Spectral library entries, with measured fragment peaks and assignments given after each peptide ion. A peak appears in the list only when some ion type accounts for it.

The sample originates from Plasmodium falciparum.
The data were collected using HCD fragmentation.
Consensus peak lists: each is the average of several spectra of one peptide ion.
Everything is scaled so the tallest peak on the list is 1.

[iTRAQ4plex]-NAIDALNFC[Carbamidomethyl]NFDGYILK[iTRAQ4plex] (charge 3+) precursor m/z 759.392
1113.609 0.08 [y8+]
1003.536 0.11 [b8+]
999.567 0.10 [y7+]
856.467 0.44 [b7+]
852.498 0.25 [y6+]
828.473 0.04 [a7+]
742.424 0.36 [b6+]
737.470 0.36 [y5+]
714.430 0.07 [a6+]
680.449 0.10 [y4+]
629.339 0.89 [b5+]
601.343 0.06 [a5+]
558.301 0.69 [b4+]
517.385 0.39 [y3+]
443.275 0.26 [b3+]
422.150 0.08 [internal-NFC[Carbamidomethyl]]
415.280 0.10 [a3+]
404.300 0.87 [y2+]
336.120 0.08 [internal-DGY]
334.177 0.05 [internal-GYI]
330.190 0.21 [b2+]
320.125 0.06 [internal-FDG]
308.107 0.05 [internal-FC[Carbamidomethyl]]
291.216 1.00 [y1+]
275.082 0.10 [internal-C[Carbamidomethyl]N]
262.119 0.12 [internal-NF]
259.153 0.10 [b1+]
234.124 0.13 [internal-NF-CO]
229.119 0.05 [internal-ID]
228.135 0.08 [internal-LN]
201.124 0.07 [internal-ID-CO]
145.108 0.14 [cleaved tag]
136.076 0.41 [imm. Y]
133.043 0.16 [imm. C(cam)]
Confidence: very strong, 99%

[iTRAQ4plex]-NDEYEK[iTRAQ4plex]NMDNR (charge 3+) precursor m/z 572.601
714.321 1.00 [b9++]
671.812 0.21 [y9++]
662.809 0.11 [y9-H2O++]
649.273 0.11 [y5+]
633.317 0.11 [internal-K[iTRAQ4plex]NMD]
607.291 0.19 [y8++]
591.288 0.27 [b7++]
566.926 0.33 [p-NH3+++]
534.264 0.18 [b6++]
516.288 0.16 [internal-EK[iTRAQ4plex]N]
503.222 0.15 [b3+]
461.238 0.14 [y6++]
374.179 0.24 [b2+]
289.162 0.68 [y2+]
272.135 0.62 [y2-NH3+]
175.119 0.26 [y1+]
145.107 0.11 [cleaved tag]
Confidence: very strong, 99%

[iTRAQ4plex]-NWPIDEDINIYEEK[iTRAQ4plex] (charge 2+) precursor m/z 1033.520
1621.806 0.21 [y12+]
1411.669 0.13 [y10+]
1296.644 0.22 [y9+]
1167.598 0.09 [y8+]
1052.575 0.20 [y7+]
1014.465 0.19 [b7+]
939.495 0.31 [y6+]
825.450 0.20 [y5+]
770.395 0.22 [b5+]
712.367 0.62 [y4+]
570.242 0.16 [internal-PIDED]
549.304 0.30 [y3+]
531.292 0.09 [y3-H2O+]
445.234 0.40 [b2+]
420.260 0.47 [y2+]
417.238 0.26 [a2+]
402.248 0.18 [y2-H2O+]
291.216 0.91 [y1+]
259.153 1.00 [b1+]
245.078 0.13 [internal-DE]
231.158 0.14 [a1+]
228.135 0.18 [internal-IN]
211.145 0.08 [internal-PI]
183.150 0.15 [internal-PI-CO]
159.092 0.09 [imm. W]
145.109 0.64 [cleaved tag]
136.076 0.55 [imm. Y]
102.055 0.08 [imm. E]
Confidence: very strong, 99%